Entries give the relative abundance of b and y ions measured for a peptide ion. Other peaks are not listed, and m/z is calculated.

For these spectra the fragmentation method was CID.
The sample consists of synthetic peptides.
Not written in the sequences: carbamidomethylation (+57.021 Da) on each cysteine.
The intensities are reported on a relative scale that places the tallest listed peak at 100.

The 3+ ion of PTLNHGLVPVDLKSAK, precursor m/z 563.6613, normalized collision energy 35
199.108 2 b2
217.142 1 y4^2
218.150 1 y2
273.684 2 y5^2
282.150 3 b5^2
305.182 2 y3
310.661 9 b6^2
312.192 3 b3
331.198 1 y6^2
367.203 22 b7^2
380.732 1 y7^2
416.737 28 b8^2
426.235 2 b4
429.258 100 y8^2
433.277 4 y4
465.264 7 b9^2
478.792 8 y9^2
514.798 5 b10^2
535.334 40 y10^2
546.361 15 y5
563.294 1 b5
572.311 2 b11^2
620.315 5 b6
628.854 2 b12^2
632.375 2 y12^2
661.388 15 y6
689.396 4 y13^2
692.901 2 b13^2
733.399 19 b7
736.417 3 b14^2
760.456 6 y7
771.936 4 b15^2
796.462 10 y15^2
832.468 47 b8
857.509 71 y8
929.520 1 b9
956.578 5 y9
1028.589 1 b10
1069.662 1 y10
1126.683 1 y11
1143.616 1 b11
1256.700 1 b12

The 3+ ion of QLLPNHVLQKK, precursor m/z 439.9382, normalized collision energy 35
138.108 1 y2^2
147.113 2 y1
202.137 1 y3^2
242.150 2 b2
275.208 1 y2
308.213 1 y5^2
352.198 1 b6^2
355.234 1 b3
376.742 1 y6^2
401.732 1 b7^2
403.266 1 y3
452.287 1 b4
482.290 100 y8^2
516.350 12 y4
522.303 1 b9^2
538.832 14 y9^2
566.330 1 b5
586.351 4 b10^2
595.374 1 y10^2
615.419 3 y5
703.389 1 b6
752.478 1 y6
802.457 1 b7
866.521 1 y7
915.541 1 b8
1043.600 1 b9

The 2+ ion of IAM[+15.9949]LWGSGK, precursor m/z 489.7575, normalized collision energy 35
147.113 1 y1
185.128 20 b2
204.134 4 y2
291.166 9 y3
324.179 1 y6^2
332.164 22 b3
348.188 38 y4
397.697 49 y7^2
433.215 22 y8^2
445.248 17 b4
534.267 49 y5
631.327 20 b5
647.351 60 y6
688.349 7 b6
775.381 4 b7
794.387 100 y7
832.402 2 b8
865.424 32 y8

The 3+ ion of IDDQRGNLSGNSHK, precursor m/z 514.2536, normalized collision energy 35
147.113 1 y1
229.118 10 b2
243.127 1 y4^2
271.638 1 y5^2
284.172 1 y2
315.154 6 y6^2
343.167 1 b6^2
344.145 5 b3
371.204 1 y3
371.696 4 y7^2
400.188 10 b7^2
428.717 1 y8^2
456.730 12 b8^2
457.228 12 y9^2
472.204 1 b4
485.247 2 y4
500.246 7 b9^2
528.757 1 b10^2
535.279 2 y10^2
542.268 16 y5
585.779 1 b11^2
599.308 26 y11^2
628.305 1 b5
629.295 31 b12^2
629.300 31 y6
656.821 92 y12^2
685.326 2 b6
697.824 5 b13^2
714.335 100 y13^2
742.384 4 y7
799.369 8 b7
856.427 1 y8
912.453 2 b8
913.449 1 y9
999.485 1 b9
1069.550 1 y10
1257.582 1 b12

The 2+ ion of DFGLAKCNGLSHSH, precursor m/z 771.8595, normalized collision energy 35
243.109 5 y2
263.103 6 b2
320.124 13 b3
376.178 5 y7^2
380.168 5 y3
433.208 7 b4
456.193 4 y8^2
467.200 12 y4
482.221 3 b9^2
504.245 10 b5
520.241 6 y9^2
555.759 13 y10^2
580.284 5 y5
582.279 7 b11^2
612.301 8 y11^2
632.340 6 b6
637.305 15 y6
640.812 22 y12^2
694.325 35 b13^2
714.346 100 y13^2
751.348 37 y7

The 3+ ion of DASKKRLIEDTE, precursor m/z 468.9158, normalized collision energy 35
148.060 13 y1
187.071 3 b2
249.108 10 y2
274.103 1 b3
343.701 1 b6^2
364.135 1 y3
400.243 1 b7^2
402.198 1 b4
438.227 2 y7^2
493.178 2 y4
502.275 1 y8^2
521.306 11 b9^2
530.293 1 b5
566.322 1 y9^2
578.820 41 b10^2
606.262 1 y5
609.838 10 y10^2
629.344 100 b11^2
645.357 1 y11^2
686.394 1 b6
719.346 1 y6
799.478 1 b7
875.447 1 y7
912.562 1 b8
1003.542 1 y8

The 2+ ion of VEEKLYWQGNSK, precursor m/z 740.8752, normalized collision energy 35
229.118 5 b2
234.145 2 y2
348.188 3 y3
358.161 8 b3
360.177 1 y6^2
405.209 18 y4
441.709 1 y7^2
486.256 10 b4
498.251 3 y8^2
533.268 14 y5
562.298 19 y9^2
567.285 1 b9^2
599.340 32 b5
624.306 1 b10^2
626.820 69 y10^2
667.822 2 b11^2
691.341 9 y11^2
719.347 57 y6
762.403 20 b6
882.410 100 y7
948.483 12 b7
995.495 71 y8
1076.541 12 b8
1123.589 11 y9
1133.563 3 b9
1247.605 4 b10
1252.632 8 y10
1334.638 3 b11
1381.675 1 y11

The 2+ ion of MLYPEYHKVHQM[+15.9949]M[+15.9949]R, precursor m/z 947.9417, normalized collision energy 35
322.154 2 y2
408.195 5 b3
469.190 9 y3
505.248 1 b4
549.768 3 y8^2
597.248 14 y4
631.300 16 y9^2
634.291 6 b5
649.821 1 b10^2
695.821 1 y10^2
734.307 39 y5
744.348 100 y11^2
787.368 1 b12^2
797.354 11 b6
825.879 34 y12^2
833.376 67 y6
860.886 2 b13^2
882.421 3 y13^2
934.413 20 b7
961.471 18 y7
1062.508 19 b8
1098.530 19 y8
1161.576 29 b9
1261.593 10 y9
1298.635 17 b10
1390.635 2 y10
1426.694 4 b11
1487.688 11 y11
1573.729 1 b12
1720.764 1 b13

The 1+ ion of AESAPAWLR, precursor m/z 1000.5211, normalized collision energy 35
288.119 1 b3
288.203 1 y2
359.156 1 b4
456.209 1 b5
474.282 1 y3
527.246 1 b6
545.319 1 y4
642.372 14 y5
713.325 9 b7
713.409 9 y6
800.441 100 y7
826.409 3 b8
929.484 1 y8

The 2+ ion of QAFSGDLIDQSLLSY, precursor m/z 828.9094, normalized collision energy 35
269.113 39 y2
347.171 16 b3
382.197 22 y3
434.203 5 b4
491.225 2 b5
495.281 15 y4
582.313 35 y5
606.252 16 b6
710.372 48 y6
719.336 32 b7
832.420 12 b8
938.483 30 y8
947.447 25 b9
1051.567 13 y9
1075.505 51 b10
1162.537 18 b11
1166.594 6 y10
1223.615 7 y11
1275.622 76 b12
1310.647 18 y12
1388.706 100 b13
1457.716 5 y13
1475.738 6 b14
1528.753 6 y14

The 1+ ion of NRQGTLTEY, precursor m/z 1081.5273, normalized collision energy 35
311.124 1 y2
399.210 3 b3
412.171 2 y3
456.231 3 b4
525.255 1 y4
557.279 3 b5
626.303 2 y5
670.363 5 b6
683.325 1 y6
771.411 10 b7
811.383 6 y7
900.453 100 b8
967.484 10 y8